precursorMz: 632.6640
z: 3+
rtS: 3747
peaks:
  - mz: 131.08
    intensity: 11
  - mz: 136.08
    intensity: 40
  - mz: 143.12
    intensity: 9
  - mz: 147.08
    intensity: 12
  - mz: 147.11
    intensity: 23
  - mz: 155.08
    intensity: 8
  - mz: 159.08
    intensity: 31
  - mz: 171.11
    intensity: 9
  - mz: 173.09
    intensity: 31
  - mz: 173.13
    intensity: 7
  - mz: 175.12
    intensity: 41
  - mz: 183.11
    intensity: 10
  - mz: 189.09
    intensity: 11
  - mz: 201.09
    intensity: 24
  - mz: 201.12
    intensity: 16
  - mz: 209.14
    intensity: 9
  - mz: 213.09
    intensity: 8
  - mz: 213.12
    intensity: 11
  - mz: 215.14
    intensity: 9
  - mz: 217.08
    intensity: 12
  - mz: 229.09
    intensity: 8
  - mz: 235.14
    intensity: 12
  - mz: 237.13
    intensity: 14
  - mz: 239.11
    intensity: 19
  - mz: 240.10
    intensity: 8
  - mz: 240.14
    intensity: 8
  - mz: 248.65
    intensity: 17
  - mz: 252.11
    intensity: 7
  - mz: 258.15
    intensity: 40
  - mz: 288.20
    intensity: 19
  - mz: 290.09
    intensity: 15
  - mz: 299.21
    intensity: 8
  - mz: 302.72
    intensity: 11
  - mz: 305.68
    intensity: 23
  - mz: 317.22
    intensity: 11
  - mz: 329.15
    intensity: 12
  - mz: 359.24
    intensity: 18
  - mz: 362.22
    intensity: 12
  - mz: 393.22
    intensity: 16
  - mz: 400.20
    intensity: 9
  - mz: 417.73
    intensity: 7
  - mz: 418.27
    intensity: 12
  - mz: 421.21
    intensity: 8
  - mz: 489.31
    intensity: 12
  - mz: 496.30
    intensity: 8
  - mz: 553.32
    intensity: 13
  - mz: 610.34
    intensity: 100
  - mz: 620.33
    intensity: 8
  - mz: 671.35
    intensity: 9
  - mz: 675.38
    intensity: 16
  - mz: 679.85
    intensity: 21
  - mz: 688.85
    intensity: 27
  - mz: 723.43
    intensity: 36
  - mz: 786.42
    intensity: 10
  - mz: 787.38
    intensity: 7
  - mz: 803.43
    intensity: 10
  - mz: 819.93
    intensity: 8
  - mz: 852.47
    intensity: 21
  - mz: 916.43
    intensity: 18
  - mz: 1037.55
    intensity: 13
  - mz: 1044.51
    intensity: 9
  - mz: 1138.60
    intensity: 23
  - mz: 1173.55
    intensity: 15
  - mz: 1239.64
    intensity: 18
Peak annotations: 131.08: a(2), 136.08: imm Y, 143.12: int(LG-CO), 159.08: b(2), 171.11: int(LG), 175.12: y(1), 209.14: int(VH-CO), 237.13: int(VH), 239.11: int(HT), 240.14: b(3)-H2O, 248.65: y(4)++, 252.11: int(GGH), 258.15: b(3), 288.20: y(2), 305.68: y(6)++, 359.24: y(3), 362.22: y(7)++, 393.22: a(4), 400.20: int(YVH), 417.73: y(8)-H2O++, 421.21: b(4), 496.30: y(4), 553.32: y(5), 610.34: y(6), 620.33: y(12)++, 679.85: y(13)-H2O++, 688.85: y(13)++, 723.43: y(7), 819.93: y(15)++, 852.47: y(8), 1037.55: y(10), 1044.51: b(10), 1138.60: y(11), 1173.55: b(11), 1239.64: y(12)
Possible identities:
- TGVYVHTTGQELGGHAIR, probability 99%
Mods: none
Monoisotopic mass: 1894.9650 Da
Precursor error: +2.7 ppm
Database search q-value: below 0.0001
Source protein: Cathepsin B-like cysteine proteinase 4 (cpr-4, P43508)
Species: Caenorhabditis elegans
Neutral mass: 1894.970 Da
Residues the ladder does not order: T1-G2, G9-Q10

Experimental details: The study covers Caenorhabditis elegans and Homo sapiens. The peptides result from digestion with trypsin. Mass spectrometer Q Exactive HF, fragmentation HCD.